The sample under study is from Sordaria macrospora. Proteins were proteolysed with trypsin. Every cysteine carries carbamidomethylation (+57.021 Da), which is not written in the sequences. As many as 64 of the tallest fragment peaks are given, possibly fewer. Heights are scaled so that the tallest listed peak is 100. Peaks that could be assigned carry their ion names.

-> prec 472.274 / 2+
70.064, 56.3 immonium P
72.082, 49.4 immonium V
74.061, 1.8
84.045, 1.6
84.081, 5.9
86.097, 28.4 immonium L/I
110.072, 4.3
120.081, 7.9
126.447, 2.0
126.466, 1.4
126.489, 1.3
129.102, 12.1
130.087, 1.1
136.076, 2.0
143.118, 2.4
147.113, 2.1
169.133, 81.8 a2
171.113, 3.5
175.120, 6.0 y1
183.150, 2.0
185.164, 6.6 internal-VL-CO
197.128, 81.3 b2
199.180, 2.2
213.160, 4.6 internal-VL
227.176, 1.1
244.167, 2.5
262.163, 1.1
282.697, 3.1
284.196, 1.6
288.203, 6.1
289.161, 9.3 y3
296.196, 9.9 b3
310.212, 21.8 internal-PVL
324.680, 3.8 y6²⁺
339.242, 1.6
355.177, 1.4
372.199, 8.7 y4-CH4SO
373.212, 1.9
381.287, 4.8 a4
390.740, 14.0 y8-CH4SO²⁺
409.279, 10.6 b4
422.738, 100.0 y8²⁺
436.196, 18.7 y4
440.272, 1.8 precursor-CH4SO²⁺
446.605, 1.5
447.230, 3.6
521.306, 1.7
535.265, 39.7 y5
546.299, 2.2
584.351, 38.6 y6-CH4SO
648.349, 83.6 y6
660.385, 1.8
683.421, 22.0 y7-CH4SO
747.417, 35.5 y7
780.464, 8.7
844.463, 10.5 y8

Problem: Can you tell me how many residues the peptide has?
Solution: 9 amino acid residues.

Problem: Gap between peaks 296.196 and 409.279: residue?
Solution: The gap comes to 113.083. The residue that fits is leucine or isoleucine (L/I), residue mass 113.084.

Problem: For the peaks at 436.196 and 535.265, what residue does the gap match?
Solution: Measured gap 99.069 versus residue mass 99.068: a match to valine (V).

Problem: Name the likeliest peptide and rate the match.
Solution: VPVLVM(+15.99)GGR
Assignment confidence: 99%

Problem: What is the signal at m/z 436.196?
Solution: m/z 436.196 = y4; the last 4 residues (MGGR), charge 1+.

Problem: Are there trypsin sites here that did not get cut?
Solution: No, none.

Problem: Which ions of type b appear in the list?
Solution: b2, b3 and b4.

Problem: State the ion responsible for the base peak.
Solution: m/z 422.738 represents y8²⁺, namely the last 8 residues (PVLVMGGR), charge 2+.